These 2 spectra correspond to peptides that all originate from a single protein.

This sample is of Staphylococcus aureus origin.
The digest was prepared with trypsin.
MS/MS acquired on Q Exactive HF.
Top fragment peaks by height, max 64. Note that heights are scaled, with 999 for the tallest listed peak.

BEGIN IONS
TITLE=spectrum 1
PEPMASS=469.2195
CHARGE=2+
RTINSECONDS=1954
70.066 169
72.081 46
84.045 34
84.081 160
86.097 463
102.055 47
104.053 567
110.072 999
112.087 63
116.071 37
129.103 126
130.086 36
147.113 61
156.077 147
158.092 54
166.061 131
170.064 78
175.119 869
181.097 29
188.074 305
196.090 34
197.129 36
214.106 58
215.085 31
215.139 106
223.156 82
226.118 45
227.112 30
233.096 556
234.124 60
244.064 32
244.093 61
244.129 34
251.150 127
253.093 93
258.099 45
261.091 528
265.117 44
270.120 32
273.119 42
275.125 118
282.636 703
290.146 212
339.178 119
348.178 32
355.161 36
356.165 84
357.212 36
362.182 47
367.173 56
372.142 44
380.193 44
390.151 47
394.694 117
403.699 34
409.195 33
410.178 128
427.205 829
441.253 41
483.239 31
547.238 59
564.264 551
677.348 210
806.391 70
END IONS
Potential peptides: {"MEIHHDR": "99%"}
Assigned peaks: immonium E-H2O at 84.045 | immonium L/I at 86.097 | immonium E at 102.055 | immonium M at 104.053 | immonium H at 110.072 | immonium R-NH3 at 112.087 | y1-NH3 at 158.092 | y1 at 175.119 | int. IH-CO at 223.156 | a2 at 233.096 | int. IH at 251.150 | int. HD at 253.093 | b2 at 261.091 | y2-NH3 at 273.119 | int. HH at 275.125 | y4++ at 282.636 | y2 at 290.146 | y5++ at 339.178 | b3-H2O at 356.165 | int. EIH-H2O at 362.182 | int. EIH at 380.193 | int. HHD at 390.151 | y6-H2O++ at 394.694 | y6++ at 403.699 | y3-H2O at 409.195 | y3-NH3 at 410.178 | y3 at 427.205 | y4-NH3 at 547.238 | y4 at 564.264 | y5 at 677.348 | y6 at 806.391

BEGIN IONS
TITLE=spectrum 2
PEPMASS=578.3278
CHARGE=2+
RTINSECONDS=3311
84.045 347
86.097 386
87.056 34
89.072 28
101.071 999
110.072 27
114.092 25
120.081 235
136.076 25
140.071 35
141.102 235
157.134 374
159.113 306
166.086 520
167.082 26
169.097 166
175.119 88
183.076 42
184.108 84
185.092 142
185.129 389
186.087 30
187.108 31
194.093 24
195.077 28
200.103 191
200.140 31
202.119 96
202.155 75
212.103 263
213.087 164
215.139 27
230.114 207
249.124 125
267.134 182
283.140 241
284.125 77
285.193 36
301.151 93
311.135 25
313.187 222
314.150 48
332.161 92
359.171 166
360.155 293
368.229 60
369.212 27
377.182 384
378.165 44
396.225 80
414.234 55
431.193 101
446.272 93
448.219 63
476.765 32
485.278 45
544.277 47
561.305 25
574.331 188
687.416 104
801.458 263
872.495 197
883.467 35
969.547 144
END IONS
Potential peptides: {"SVPANIQTAVR": "99%"}
Assigned peaks: immonium Q-NH3 at 84.045 | immonium L/I at 86.097 | immonium N at 87.056 | immonium Q at 101.071 | a2 at 159.113 | b2-H2O at 169.097 | y1 at 175.119 | b2 at 187.108 | int. PAN at 283.140 | int. QTA at 301.151 | int. PANI at 396.225 | int. IQTA at 414.234 | y4 at 446.272 | y9-NH3++ at 476.765 | y9++ at 485.278 | y5 at 574.331 | y6 at 687.416 | y7 at 801.458 | y8 at 872.495 | y9 at 969.547

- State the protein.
  Superoxide dismutase [Mn/Fe] 1 (sodA, P0A0J1).

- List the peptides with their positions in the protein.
  MEIHHDR (24-30), SVPANIQTAVR (62-72).

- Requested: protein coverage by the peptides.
  Sequence coverage is 9% (18 of 199 residues).